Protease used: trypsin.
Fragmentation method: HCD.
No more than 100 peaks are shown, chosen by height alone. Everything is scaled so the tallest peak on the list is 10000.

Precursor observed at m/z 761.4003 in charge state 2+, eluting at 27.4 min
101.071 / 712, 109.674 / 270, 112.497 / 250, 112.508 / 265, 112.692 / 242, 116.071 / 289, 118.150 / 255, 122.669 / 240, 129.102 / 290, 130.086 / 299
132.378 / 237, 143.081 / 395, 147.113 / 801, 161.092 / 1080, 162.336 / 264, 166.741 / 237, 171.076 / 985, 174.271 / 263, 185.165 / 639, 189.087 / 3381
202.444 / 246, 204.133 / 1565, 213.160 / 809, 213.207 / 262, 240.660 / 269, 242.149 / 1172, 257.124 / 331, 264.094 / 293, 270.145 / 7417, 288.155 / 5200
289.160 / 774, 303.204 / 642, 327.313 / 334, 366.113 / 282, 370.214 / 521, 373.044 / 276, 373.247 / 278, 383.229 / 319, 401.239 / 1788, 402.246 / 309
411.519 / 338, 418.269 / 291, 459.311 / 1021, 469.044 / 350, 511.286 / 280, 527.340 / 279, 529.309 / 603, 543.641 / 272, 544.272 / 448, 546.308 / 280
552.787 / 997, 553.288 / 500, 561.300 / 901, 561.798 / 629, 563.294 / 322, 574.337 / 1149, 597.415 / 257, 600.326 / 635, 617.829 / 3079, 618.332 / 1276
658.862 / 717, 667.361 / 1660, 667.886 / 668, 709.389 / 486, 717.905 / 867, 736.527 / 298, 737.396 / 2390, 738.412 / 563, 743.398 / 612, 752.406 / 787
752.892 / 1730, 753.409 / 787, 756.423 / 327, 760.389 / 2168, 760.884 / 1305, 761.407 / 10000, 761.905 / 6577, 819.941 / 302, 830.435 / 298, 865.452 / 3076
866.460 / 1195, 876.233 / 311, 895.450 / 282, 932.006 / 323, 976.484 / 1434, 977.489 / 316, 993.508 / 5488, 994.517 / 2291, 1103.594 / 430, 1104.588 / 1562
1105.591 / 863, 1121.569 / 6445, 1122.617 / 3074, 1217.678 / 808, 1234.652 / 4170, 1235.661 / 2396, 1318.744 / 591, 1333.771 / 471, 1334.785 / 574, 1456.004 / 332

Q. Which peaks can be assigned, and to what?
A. 147.113 y1+ +K, 204.133 y2+ +G, 303.204 y3+ +V, 574.337 y5+ +N[Deamidated]R, 737.396 y6+ +Y, 865.452 y7+ +Q, 993.508 y8+ +Q, 1121.569 y9+ +Q, 1234.652 y10+ +L, 617.829 y10++, 667.361 y11++ +V, 189.087 b2+ +ST, 288.155 b3+ +V, 401.239 b4+ +L, 129.102 y1-H2O+, 130.086 y1-NH3+, 976.484 y8-NH3+, 171.076 b2-H2O+, 270.145 b3-H2O+, 383.229 b4-H2O+, 511.286 b5-H2O+, 161.092 a2+, 373.247 a4+, 752.406 parent-H2O++, 752.892 parent-NH3++, 761.407 parent++, 185.165 internal-VL-CO, 213.160 internal-VL, 242.149 internal-LQ, 257.124 internal-QQ, 101.071 immonium Q, 289.160 b3+ iso1, 402.246 b4+ iso1, 618.332 y10++ iso1, 761.905 parent++ iso1, 866.460 y7+ iso1, 977.489 y8-NH3+ iso1, 994.517 y8+ iso1, 1235.661 y10+ iso1

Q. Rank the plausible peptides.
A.
#1 STVLQQQYN[Deamidated]RVGK - 99%